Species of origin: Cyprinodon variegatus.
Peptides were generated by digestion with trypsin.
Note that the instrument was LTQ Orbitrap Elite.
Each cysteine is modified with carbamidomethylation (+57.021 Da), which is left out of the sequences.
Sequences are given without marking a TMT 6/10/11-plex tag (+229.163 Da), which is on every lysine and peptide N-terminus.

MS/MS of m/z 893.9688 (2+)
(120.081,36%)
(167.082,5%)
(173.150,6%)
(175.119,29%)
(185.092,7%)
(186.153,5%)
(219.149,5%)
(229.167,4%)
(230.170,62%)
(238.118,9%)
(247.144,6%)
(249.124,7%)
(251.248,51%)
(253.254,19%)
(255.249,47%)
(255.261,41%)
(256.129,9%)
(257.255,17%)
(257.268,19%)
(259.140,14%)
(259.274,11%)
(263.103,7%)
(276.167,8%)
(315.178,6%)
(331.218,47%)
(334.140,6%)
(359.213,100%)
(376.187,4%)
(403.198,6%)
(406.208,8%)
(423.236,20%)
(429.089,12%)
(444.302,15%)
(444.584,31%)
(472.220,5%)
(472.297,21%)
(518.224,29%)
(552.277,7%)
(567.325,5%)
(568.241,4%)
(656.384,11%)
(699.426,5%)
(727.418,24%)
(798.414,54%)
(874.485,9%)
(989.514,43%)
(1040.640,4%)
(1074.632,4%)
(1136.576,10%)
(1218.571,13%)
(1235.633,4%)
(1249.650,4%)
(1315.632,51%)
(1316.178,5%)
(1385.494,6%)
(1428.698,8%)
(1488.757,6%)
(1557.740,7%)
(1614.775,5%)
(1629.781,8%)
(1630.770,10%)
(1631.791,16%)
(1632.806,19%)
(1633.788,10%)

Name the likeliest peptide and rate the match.
ELPSAFDFVEFTR
Match confidence: high
Not ruled out: -

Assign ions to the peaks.
- F immonium, 120.08
- int(PS-18), 167.08
- y1, 175.12
- int(PS), 185.09
- int(FV-28), 219.15
- intact tag, 230.17
- int(PSA-18), 238.12
- int(FV), 247.14
- int(FT), 249.12
- int(PSA), 256.13
- y2-17, 259.14
- int(FD), 263.10
- y2, 276.17
- a1, 331.22
- int(AFD), 334.14
- b1, 359.21
- int(FVE), 376.19
- int(PSAF), 403.20
- y3-17, 406.21
- y3, 423.24
- a2, 444.30
- b2, 472.30
- int(PSAFD), 518.22
- y4, 552.28
- b4, 656.38
- a5, 699.43
- b5, 727.42
- y6, 798.41
- b6, 874.49
- b7, 989.51
- b8, 1136.58
- y10, 1218.57
- y11, 1315.63